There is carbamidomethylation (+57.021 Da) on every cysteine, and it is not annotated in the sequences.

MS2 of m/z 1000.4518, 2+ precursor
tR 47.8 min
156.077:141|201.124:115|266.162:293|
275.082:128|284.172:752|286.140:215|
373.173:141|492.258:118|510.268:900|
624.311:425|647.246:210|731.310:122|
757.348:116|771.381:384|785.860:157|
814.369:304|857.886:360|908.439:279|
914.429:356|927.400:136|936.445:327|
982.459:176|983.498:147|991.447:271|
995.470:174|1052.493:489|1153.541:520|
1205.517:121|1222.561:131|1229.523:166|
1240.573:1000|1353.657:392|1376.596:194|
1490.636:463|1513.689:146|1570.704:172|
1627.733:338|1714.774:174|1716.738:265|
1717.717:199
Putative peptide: GDLSGGCLSTGSHFNPEHK, 99%
Modifications: only the fixed ones | Formula: C83H126N26O30S | Monoisotopic mass: 1998.8854 Da | Backbone bonds with an ion: 16 of 18 | Measured neutral mass: 1998.889 Da | Order not shown by the fragments: G1-D2, P16-E17
Ion assignments:
156.077:141 (?)|201.124:115 (internal LS)|266.162:293 (y2-H2O)|
275.082:128 (internal GGC)|284.172:752 (y2)|286.140:215 (b3)|
373.173:141 (b4)|492.258:118 (y4-H2O)|510.268:900 (y4)|
624.311:425 (y5)|647.246:210 (b7)|731.310:122 (?)|
757.348:116 (y13^2)|771.381:384 (y6)|785.860:157 (y14^2)|
814.369:304 (y15^2)|857.886:360 (y16^2)|908.439:279 (y7)|
914.429:356 (y17^2)|927.400:136 (b18^2)|936.445:327 (?)|
982.459:176 (?)|983.498:147 (?)|991.447:271 (parent-H2O^2)|
995.470:174 (y8)|1052.493:489 (y9)|1153.541:520 (y10)|
1205.517:121 (?)|1222.561:131 (y11-H2O)|1229.523:166 (b13)|
1240.573:1000 (y11)|1353.657:392 (y12)|1376.596:194 (b14)|
1490.636:463 (b15)|1513.689:146 (y13)|1570.704:172 (y14)|
1627.733:338 (y15)|1714.774:174 (y16)|1716.738:265 (b17)|
1717.717:199 (?)

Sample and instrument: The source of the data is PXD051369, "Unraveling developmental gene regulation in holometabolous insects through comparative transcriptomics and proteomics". Origin (species): Bombyx mori. Sample details: material: whole animal; time: pupa, day 3 post-pupation; stage: pupa. The protein sample was treated with trypsin for digestion. MS/MS on Orbitrap Exploris 480, fragmentation by HCD.